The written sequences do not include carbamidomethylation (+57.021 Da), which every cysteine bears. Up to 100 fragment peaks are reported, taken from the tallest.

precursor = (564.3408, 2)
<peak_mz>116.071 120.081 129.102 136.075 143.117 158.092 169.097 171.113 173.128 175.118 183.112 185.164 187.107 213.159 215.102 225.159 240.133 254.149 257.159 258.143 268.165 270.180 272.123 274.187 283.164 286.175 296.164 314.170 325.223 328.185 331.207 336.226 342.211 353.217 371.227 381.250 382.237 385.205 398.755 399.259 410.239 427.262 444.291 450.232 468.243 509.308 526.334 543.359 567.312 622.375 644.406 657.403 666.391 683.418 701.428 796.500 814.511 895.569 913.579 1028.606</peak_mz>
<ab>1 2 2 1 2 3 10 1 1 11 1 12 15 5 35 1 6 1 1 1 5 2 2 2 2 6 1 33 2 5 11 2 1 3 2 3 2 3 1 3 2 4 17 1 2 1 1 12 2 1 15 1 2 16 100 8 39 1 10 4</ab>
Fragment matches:
int(LG-CO): 143.117
y1-NH3: 158.092
int(LG): 171.113
y1: 175.118
int(VL-CO): 185.164
a2: 187.107
int(VL): 213.159
b2: 215.102
int(GTV-H2O): 240.133
y2-NH3: 257.159
int(GTV): 258.143
int(VLG): 270.180
y2: 274.187
a3: 286.175
b3: 314.170
int(DVL): 328.185
y3: 331.207
y7-H2O++: 342.211
int(VLGT): 371.227
int(DVLG): 385.205
y8-H2O++: 398.755
y4: 444.291
y5-NH3: 526.334
y5: 543.359
b6-H2O: 567.312
y6: 644.406
y7-H2O: 683.418
y7: 701.428
y8-H2O: 796.500
y8: 814.511
y9-H2O: 895.569
y9: 913.579
y10: 1028.606
Sequence: VDVLGTVIGVR, probability 99%
Theoretical neutral mass: 1126.6710 Da
Precursor error: -3.5 ppm
Explained intensity: 86%
Protein's organism: Homo sapiens
Observed mass: 1126.667 Da
Stretches of unproven order: none

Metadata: Source species: Homo sapiens. Fragmented by HCD.